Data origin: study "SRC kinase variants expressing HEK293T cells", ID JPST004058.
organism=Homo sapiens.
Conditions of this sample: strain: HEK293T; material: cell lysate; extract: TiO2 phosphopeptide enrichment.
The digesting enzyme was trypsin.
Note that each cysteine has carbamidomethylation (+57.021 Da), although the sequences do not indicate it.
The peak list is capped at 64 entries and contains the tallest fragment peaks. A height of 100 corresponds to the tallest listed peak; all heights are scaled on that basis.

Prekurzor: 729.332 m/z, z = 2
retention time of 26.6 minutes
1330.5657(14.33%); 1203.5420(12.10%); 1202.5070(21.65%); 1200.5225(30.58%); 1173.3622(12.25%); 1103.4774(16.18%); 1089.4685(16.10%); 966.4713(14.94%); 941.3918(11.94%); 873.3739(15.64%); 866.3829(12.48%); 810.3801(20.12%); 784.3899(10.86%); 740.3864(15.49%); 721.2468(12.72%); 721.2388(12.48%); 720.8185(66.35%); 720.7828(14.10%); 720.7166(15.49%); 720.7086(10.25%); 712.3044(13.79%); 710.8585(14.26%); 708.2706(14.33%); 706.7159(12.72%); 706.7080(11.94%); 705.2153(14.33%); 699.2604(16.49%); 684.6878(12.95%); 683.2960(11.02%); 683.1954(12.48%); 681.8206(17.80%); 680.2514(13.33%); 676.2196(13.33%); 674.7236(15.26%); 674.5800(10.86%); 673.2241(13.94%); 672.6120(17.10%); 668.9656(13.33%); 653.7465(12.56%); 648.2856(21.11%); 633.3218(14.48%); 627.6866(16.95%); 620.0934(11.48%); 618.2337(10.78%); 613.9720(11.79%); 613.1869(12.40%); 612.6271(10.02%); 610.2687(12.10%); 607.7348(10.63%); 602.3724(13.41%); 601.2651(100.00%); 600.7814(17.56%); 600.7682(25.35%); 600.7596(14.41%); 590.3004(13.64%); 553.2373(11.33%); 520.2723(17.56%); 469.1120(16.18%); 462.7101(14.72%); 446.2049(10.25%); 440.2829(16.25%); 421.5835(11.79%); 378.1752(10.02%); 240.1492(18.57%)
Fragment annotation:
648.2856: y6
1103.4774: y9
1200.5225: y10
600.7596: y10^2
810.3801: b6
966.4713: b8
720.8185: prec-NH3^2
Candidates:
  KEPLY(ph)VGVDDDK - very likely
Modified residues: phosphorylation on Y5
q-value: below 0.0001
Protein's organism: Homo sapiens
Stretches of unproven order: K1-E2, L4-V6, G7-V8, D9-K12